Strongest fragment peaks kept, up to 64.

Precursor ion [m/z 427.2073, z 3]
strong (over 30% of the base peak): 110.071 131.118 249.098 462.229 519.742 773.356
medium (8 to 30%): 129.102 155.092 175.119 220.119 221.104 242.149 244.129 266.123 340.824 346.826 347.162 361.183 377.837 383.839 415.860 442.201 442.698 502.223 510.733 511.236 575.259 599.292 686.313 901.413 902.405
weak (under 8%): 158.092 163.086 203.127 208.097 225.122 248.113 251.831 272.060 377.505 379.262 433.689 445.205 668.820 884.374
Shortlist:
  LQHQSSHTGER (high)
Elemental formula: C51H82N20O19
Calculated monoisotopic mass: 1278.6065 Da
Precursor mass error: -5.0 ppm
Bond coverage: 8 of 10
Protein match: Zinc finger protein 169 (ZNF169, Q14929)
Location: 362-372
Stretches of unproven order: L1-Q2, G9-E10
Ions assigned: Imm-H at 110.071, y9^2 at 519.742, y4 at 462.229, y7 at 773.356, y10-NH3^2 at 575.259, internal-QH at 266.123, y8 at 901.413, y3 at 361.183, y1 at 175.119, y8-NH3^2 at 442.698, y8-H2O^2 at 442.201, y9^3 iso1 at 347.162, y9^3 at 346.826, b2 at 242.149, y6 at 686.313, y5 at 599.292, b8-NH3 at 902.405, y9-H2O^2 at 510.733, y8-NH3 at 884.374, b2-NH3 at 225.122, y4-NH3 at 445.205, y1-NH3 at 158.092

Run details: This one is from Homo sapiens. Spectra were acquired by HCD fragmentation.